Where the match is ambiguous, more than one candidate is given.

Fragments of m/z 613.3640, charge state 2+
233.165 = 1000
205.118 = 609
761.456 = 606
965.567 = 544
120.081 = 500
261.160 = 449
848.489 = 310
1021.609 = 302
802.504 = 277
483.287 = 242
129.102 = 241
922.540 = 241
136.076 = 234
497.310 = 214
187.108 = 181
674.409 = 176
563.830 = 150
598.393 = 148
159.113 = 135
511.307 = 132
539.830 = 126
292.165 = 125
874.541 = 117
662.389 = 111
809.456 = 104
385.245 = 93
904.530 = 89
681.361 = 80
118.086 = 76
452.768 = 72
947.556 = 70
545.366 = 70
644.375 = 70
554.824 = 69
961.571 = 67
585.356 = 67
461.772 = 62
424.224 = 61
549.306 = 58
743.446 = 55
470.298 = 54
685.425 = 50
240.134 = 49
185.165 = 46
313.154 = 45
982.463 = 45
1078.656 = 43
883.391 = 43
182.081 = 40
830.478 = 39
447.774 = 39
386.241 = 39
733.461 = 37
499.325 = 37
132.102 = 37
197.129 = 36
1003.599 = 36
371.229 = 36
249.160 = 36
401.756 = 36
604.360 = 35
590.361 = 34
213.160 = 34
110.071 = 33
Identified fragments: y_1 118.09; y_2 205.12; y_5 545.37; y_6 674.41; y_7 802.50; y_7^2 401.76; y_8 965.57; y_8^2 483.29; y_9 1078.66; y_9^2 539.83; b_2 261.16; b_3 424.22; b_5 681.36; b_6 809.46; b_7 922.54; b_7^2 461.77; b_8 1021.61; b_8^2 511.31; b_9^2 554.82; y_2-H2O 187.11; y_8-H2O 947.56; b_7-H2O 904.53; b_7-H2O^2 452.77; b_8-H2O 1003.60; a_2 233.17; parent-H2O^2 604.36; int LV-CO 185.17; int LV 213.16; int YK 292.17; int EKL 371.23; int KEK 386.24; int EKLV 470.30; int KEKL 499.33; int YKEK 549.31; immonium F 120.08; immonium Y 136.08
Possible sequences:
  FLYKEKLVSV - 99%
PTMs: none
Calculated mass: 1224.7118 Da
Explained intensity: 68%
Bond coverage: 9 of 9
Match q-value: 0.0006
Organism: Homo sapiens

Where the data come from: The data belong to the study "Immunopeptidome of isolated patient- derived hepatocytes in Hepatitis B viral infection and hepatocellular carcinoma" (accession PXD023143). Biological source: Homo sapiens. Sample details: extract: HLA-I bound peptides (immunoprecipitation). The peptides were not produced by a protease digestion step. Instrument: Orbitrap Fusion Lumos (fragmentation by HCD).